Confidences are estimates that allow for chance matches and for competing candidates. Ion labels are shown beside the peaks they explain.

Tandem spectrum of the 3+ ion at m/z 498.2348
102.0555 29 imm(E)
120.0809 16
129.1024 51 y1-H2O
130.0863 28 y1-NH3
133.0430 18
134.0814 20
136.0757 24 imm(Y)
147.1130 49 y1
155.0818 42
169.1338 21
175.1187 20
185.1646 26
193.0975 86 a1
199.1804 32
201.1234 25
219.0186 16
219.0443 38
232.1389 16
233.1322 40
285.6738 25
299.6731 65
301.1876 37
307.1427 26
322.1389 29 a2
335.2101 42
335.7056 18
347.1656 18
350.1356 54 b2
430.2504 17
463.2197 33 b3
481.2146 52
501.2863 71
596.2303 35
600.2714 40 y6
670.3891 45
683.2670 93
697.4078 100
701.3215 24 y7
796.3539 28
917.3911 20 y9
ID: [+57.0215]-YELISETGGSHDK
Certainty: tentative
Lower-ranked matches: YE[+57.0215]LISETGGSHDK (speculative)
The fragments leave the site open.

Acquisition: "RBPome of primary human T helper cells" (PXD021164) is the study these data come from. Taxon: Homo sapiens. Sample conditions: material: induced regulatory CD4+ T cells; treatment: UV crosslinking; extract: oligo-dT RNA interactome capture eluate, RNase treated. Digest: trypsin. MS instrument: Q Exactive HF | fragmentation: HCD.